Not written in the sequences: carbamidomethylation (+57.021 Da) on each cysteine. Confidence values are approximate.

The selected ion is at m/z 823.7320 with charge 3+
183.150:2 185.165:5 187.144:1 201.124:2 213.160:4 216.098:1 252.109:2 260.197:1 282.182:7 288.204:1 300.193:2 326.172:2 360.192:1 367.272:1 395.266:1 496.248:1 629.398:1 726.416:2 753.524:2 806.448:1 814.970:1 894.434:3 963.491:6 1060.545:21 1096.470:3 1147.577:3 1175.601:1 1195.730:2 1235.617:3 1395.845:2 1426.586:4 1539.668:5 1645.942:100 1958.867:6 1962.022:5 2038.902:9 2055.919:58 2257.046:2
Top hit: SVSDELDTFLSQSPPTFQQQSK
Confidence: 0.60
Next best: another sequence or form 0.40
Measured neutral mass: 2468.174 Da
Peaks accounted for:
963.491: y8
1060.545: y9
1147.577: y10

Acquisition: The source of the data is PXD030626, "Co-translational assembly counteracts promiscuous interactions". The biological material was derived from Saccharomyces cerevisiae. Sample details: material: affinity pull-down eluate. Peptides were generated by digestion with trypsin. The peptides were measured on Orbitrap Fusion Lumos. The software merged each recognised isotope cluster into one peak at charge 1.